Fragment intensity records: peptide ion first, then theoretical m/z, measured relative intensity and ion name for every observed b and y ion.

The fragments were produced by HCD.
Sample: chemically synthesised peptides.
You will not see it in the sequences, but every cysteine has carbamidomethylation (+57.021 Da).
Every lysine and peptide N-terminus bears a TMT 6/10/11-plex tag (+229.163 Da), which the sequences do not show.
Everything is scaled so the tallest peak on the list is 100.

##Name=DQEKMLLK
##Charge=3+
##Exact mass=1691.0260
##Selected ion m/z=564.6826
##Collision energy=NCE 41
│ n │ ProductMz │ relative abundance │ Ion │
│ 1 │ 345.20 │ 85.0 │ b1 │
│ 2 │ 376.28 │ 100.0 │ y1 │
│ 3 │ 473.26 │ 27.0 │ b2 │
│ 4 │ 480.28 │ 44.0 │ b4(2+) │
│ 5 │ 489.36 │ 68.0 │ y2 │
│ 6 │ 545.80 │ 53.0 │ b5(2+) │
│ 7 │ 545.87 │ 22.0 │ y5(2+) │
│ 8 │ 602.44 │ 38.0 │ y3 │
│ 9 │ 610.40 │ 11.0 │ y6(2+) │
│ 10 │ 658.89 │ 31.0 │ b7(2+) │
│ 11 │ 674.43 │ 42.0 │ y7(2+) │
│ 12 │ 733.48 │ 44.0 │ y4 │
│ 13 │ 959.56 │ 6.0 │ b4 │
│ 14 │ 1203.68 │ 5.0 │ b6 │
│ 15 │ 1316.76 │ 2.0 │ b7 │

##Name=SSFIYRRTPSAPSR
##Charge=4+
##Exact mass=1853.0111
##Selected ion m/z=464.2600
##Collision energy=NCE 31
│ n │ ProductMz │ relative abundance │ Ion │
│ 1 │ 175.12 │ 25.0 │ y1 │
│ 2 │ 180.11 │ 21.0 │ y3(2+) │
│ 3 │ 262.15 │ 9.0 │ y2 │
│ 4 │ 307.67 │ 6.0 │ y6(2+) │
│ 5 │ 359.20 │ 76.0 │ y3 │
│ 6 │ 380.56 │ 20.0 │ b7(3+) │
│ 7 │ 404.23 │ 31.0 │ b2 │
│ 8 │ 414.24 │ 10.0 │ b8(3+) │
│ 9 │ 430.24 │ 28.0 │ y4 │
│ 10 │ 435.25 │ 3.0 │ y11(3+) │
│ 11 │ 436.24 │ 10.0 │ y8(2+) │
│ 12 │ 475.60 │ 15.0 │ b10(3+) │
│ 13 │ 484.27 │ 5.0 │ y12(3+) │
│ 14 │ 492.28 │ 4.0 │ b6(2+) │
│ 15 │ 499.28 │ 17.0 │ b11(3+) │
│ 16 │ 513.28 │ 3.0 │ y13(3+) │
│ 17 │ 517.27 │ 16.0 │ y5 │
│ 18 │ 531.63 │ 5.0 │ b12(3+) │
│ 19 │ 551.30 │ 100.0 │ b3 │
│ 20 │ 560.64 │ 47.0 │ b13(3+) │
│ 21 │ 570.33 │ 3.0 │ b7(2+) │
│ 22 │ 595.82 │ 3.0 │ y10(2+) │
│ 23 │ 614.33 │ 25.0 │ y6 │
│ 24 │ 664.39 │ 11.0 │ b4 │
│ 25 │ 715.37 │ 4.0 │ y7 │
│ 26 │ 725.90 │ 3.0 │ y12(2+) │

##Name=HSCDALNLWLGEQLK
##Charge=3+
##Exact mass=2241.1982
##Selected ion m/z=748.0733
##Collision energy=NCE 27
│ n │ ProductMz │ relative abundance │ Ion │
│ 1 │ 309.21 │ 1.0 │ y3(2+) │
│ 2 │ 365.16 │ 2.0 │ b4(2+) │
│ 3 │ 367.23 │ 1.0 │ b1 │
│ 4 │ 376.28 │ 34.0 │ y1 │
│ 5 │ 400.68 │ 9.0 │ b5(2+) │
│ 6 │ 457.22 │ 10.0 │ b6(2+) │
│ 7 │ 458.79 │ 7.0 │ y6(2+) │
│ 8 │ 489.36 │ 26.0 │ y2 │
│ 9 │ 514.25 │ 86.0 │ b7(2+) │
│ 10 │ 551.83 │ 5.0 │ y7(2+) │
│ 11 │ 570.79 │ 100.0 │ b8(2+) │
│ 12 │ 614.29 │ 2.0 │ b3 │
│ 13 │ 617.42 │ 17.0 │ y3 │
│ 14 │ 663.83 │ 33.0 │ b9(2+) │
│ 15 │ 720.37 │ 21.0 │ b10(2+) │
│ 16 │ 729.32 │ 2.0 │ b4 │
│ 17 │ 746.46 │ 9.0 │ y4 │
│ 18 │ 748.88 │ 7.0 │ b11(2+) │
│ 19 │ 800.36 │ 3.0 │ b5 │
│ 20 │ 803.48 │ 65.0 │ y5 │
│ 21 │ 813.40 │ 4.0 │ b12(2+) │
│ 22 │ 877.43 │ 4.0 │ b13(2+) │
│ 23 │ 913.44 │ 6.0 │ b6 │
│ 24 │ 916.57 │ 21.0 │ y6 │
│ 25 │ 933.97 │ 3.0 │ b14(2+) │
│ 26 │ 1027.48 │ 6.0 │ b7 │
│ 27 │ 1102.65 │ 7.0 │ y7 │
│ 28 │ 1140.57 │ 13.0 │ b8 │
│ 29 │ 1326.65 │ 3.0 │ b9 │

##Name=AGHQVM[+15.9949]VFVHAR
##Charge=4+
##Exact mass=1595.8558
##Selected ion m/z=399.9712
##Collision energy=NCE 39
│ n │ ProductMz │ relative abundance │ Ion │
│ 1 │ 120.08 │ 60.0 │ imm(F) │
│ 2 │ 175.12 │ 41.0 │ y1 │
│ 3 │ 192.11 │ 26.0 │ y3(2+) │
│ 4 │ 241.65 │ 4.0 │ y4(2+) │
│ 5 │ 246.16 │ 41.0 │ y2 │
│ 6 │ 248.15 │ 13.0 │ b3(2+) │
│ 7 │ 301.21 │ 14.0 │ b1 │
│ 8 │ 312.18 │ 100.0 │ b4(2+) │
│ 9 │ 315.18 │ 5.0 │ y5(2+) │
│ 10 │ 358.23 │ 55.0 │ b2 │
│ 11 │ 361.71 │ 64.0 │ b5(2+) │
│ 12 │ 364.71 │ 1.0 │ y6(2+) │
│ 13 │ 383.21 │ 62.0 │ y3 │
│ 14 │ 435.23 │ 49.0 │ b6(2+) │
│ 15 │ 482.28 │ 29.0 │ y4 │
│ 16 │ 484.76 │ 3.0 │ b7(2+) │
│ 17 │ 495.29 │ 44.0 │ b3 │
│ 18 │ 623.35 │ 6.0 │ b4 │
│ 19 │ 629.35 │ 19.0 │ y5 │
│ 20 │ 722.41 │ 2.0 │ b5 │
│ 21 │ 728.42 │ 6.0 │ y6 │

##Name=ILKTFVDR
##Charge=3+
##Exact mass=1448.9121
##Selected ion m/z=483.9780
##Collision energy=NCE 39
│ n │ ProductMz │ relative abundance │ Ion │
│ 1 │ 175.12 │ 100.0 │ y1 │
│ 2 │ 290.15 │ 3.0 │ y2 │
│ 3 │ 343.25 │ 17.0 │ b1 │
│ 4 │ 389.21 │ 3.0 │ y3 │
│ 5 │ 407.30 │ 14.0 │ b3(2+) │
│ 6 │ 456.34 │ 7.0 │ b2 │
│ 7 │ 457.83 │ 29.0 │ b4(2+) │
│ 8 │ 497.80 │ 6.0 │ y6(2+) │
│ 9 │ 531.36 │ 37.0 │ b5(2+) │
│ 10 │ 536.28 │ 5.0 │ y4 │
│ 11 │ 554.34 │ 23.0 │ y7(2+) │
│ 12 │ 580.89 │ 13.0 │ b6(2+) │
│ 13 │ 637.33 │ 5.0 │ y5 │
│ 14 │ 638.41 │ 66.0 │ b7(2+) │

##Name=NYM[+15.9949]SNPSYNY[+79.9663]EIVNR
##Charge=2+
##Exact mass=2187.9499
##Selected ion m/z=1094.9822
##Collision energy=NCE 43
│ n │ ProductMz │ relative abundance │ Ion │
│ 1 │ 175.12 │ 50.0 │ y1 │
│ 2 │ 289.16 │ 20.0 │ y2 │
│ 3 │ 344.21 │ 100.0 │ b1 │
│ 4 │ 388.23 │ 19.0 │ y3 │
│ 5 │ 501.31 │ 28.0 │ y4 │
│ 6 │ 507.28 │ 48.0 │ b2 │
│ 7 │ 630.36 │ 8.0 │ y5 │
│ 8 │ 654.31 │ 6.0 │ b3 │
│ 9 │ 741.34 │ 3.0 │ b4 │
│ 10 │ 855.39 │ 11.0 │ b5 │
│ 11 │ 873.39 │ 7.0 │ y6 │
│ 12 │ 987.43 │ 8.0 │ y7 │
│ 13 │ 1039.47 │ 3.0 │ b7 │
│ 14 │ 1150.49 │ 9.0 │ y8 │
│ 15 │ 1316.58 │ 5.0 │ b9 │
│ 16 │ 1334.58 │ 15.0 │ y10 │
│ 17 │ 1535.65 │ 3.0 │ y12 │

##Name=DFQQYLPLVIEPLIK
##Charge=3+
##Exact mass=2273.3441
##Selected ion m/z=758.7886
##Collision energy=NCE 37
│ n │ ProductMz │ relative abundance │ Ion │
│ 1 │ 345.20 │ 2.0 │ b1 │
│ 2 │ 350.25 │ 11.0 │ y4(2+) │
│ 3 │ 376.28 │ 36.0 │ y1 │
│ 4 │ 489.36 │ 29.0 │ y2 │
│ 5 │ 492.27 │ 6.0 │ b2 │
│ 6 │ 602.44 │ 11.0 │ y3 │
│ 7 │ 620.32 │ 14.0 │ b3 │
│ 8 │ 699.50 │ 100.0 │ y4 │
│ 9 │ 748.38 │ 56.0 │ b4 │
│ 10 │ 828.54 │ 16.0 │ y5 │
│ 11 │ 911.45 │ 63.0 │ b5 │
│ 12 │ 941.62 │ 15.0 │ y6 │
│ 13 │ 1024.53 │ 72.0 │ b6 │
│ 14 │ 1040.69 │ 5.0 │ y7 │
│ 15 │ 1121.58 │ 1.0 │ b7 │
│ 16 │ 1153.78 │ 1.0 │ y8 │
│ 17 │ 1234.67 │ 9.0 │ b8 │
│ 18 │ 1250.83 │ 8.0 │ y9 │
│ 19 │ 1333.74 │ 5.0 │ b9 │
│ 20 │ 1575.86 │ 1.0 │ b11 │

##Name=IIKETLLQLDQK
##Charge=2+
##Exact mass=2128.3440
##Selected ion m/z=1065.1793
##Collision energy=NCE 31
│ n │ ProductMz │ relative abundance │ Ion │
│ 1 │ 343.25 │ 16.0 │ b1 │
│ 2 │ 376.28 │ 21.0 │ y1 │
│ 3 │ 456.34 │ 11.0 │ b2 │
│ 4 │ 504.33 │ 100.0 │ y2 │
│ 5 │ 619.36 │ 15.0 │ y3 │
│ 6 │ 635.43 │ 2.0 │ b7(2+) │
│ 7 │ 699.46 │ 4.0 │ b8(2+) │
│ 8 │ 732.45 │ 14.0 │ y4 │
│ 9 │ 756.00 │ 1.0 │ b9(2+) │
│ 10 │ 813.60 │ 9.0 │ b3 │
│ 11 │ 837.51 │ 9.0 │ y10(2+) │
│ 12 │ 860.50 │ 15.0 │ y5 │
│ 13 │ 877.55 │ 2.0 │ b11(2+) │
│ 14 │ 894.06 │ 23.0 │ y11(2+) │
│ 15 │ 942.64 │ 19.0 │ b4 │
│ 16 │ 973.59 │ 15.0 │ y6 │
│ 17 │ 1043.69 │ 15.0 │ b5 │
│ 18 │ 1086.67 │ 9.0 │ y7 │
│ 19 │ 1156.77 │ 18.0 │ b6 │
│ 20 │ 1187.72 │ 15.0 │ y8 │
│ 21 │ 1269.85 │ 20.0 │ b7 │
│ 22 │ 1316.76 │ 13.0 │ y9 │
│ 23 │ 1397.91 │ 14.0 │ b8 │
│ 24 │ 1511.00 │ 8.0 │ b9 │
│ 25 │ 1626.02 │ 48.0 │ b10 │
│ 26 │ 1674.02 │ 7.0 │ y10 │
│ 27 │ 1754.08 │ 4.0 │ b11 │
│ 28 │ 1787.10 │ 5.0 │ y11 │

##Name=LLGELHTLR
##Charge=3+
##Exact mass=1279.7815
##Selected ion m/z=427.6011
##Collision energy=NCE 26
│ n │ ProductMz │ relative abundance │ Ion │
│ 1 │ 175.12 │ 10.0 │ y1 │
│ 2 │ 263.66 │ 67.0 │ y4(2+) │
│ 3 │ 288.20 │ 9.0 │ y2 │
│ 4 │ 320.20 │ 45.0 │ y5(2+) │
│ 5 │ 343.25 │ 10.0 │ b1 │
│ 6 │ 384.72 │ 2.0 │ y6(2+) │
│ 7 │ 389.25 │ 72.0 │ y3 │
│ 8 │ 413.23 │ 3.0 │ y7(2+) │
│ 9 │ 446.78 │ 14.0 │ b6(2+) │
│ 10 │ 456.34 │ 10.0 │ b2 │
│ 11 │ 469.77 │ 4.0 │ y8(2+) │
│ 12 │ 497.30 │ 5.0 │ b7(2+) │
│ 13 │ 513.36 │ 22.0 │ b3 │
│ 14 │ 526.31 │ 56.0 │ y4 │
│ 15 │ 553.84 │ 2.0 │ b8(2+) │
│ 16 │ 639.39 │ 8.0 │ y5 │
│ 17 │ 642.40 │ 100.0 │ b4 │
│ 18 │ 755.49 │ 43.0 │ b5 │
│ 19 │ 768.44 │ 1.0 │ y6 │
│ 20 │ 825.46 │ 3.0 │ y7 │
│ 21 │ 938.54 │ 2.0 │ y8 │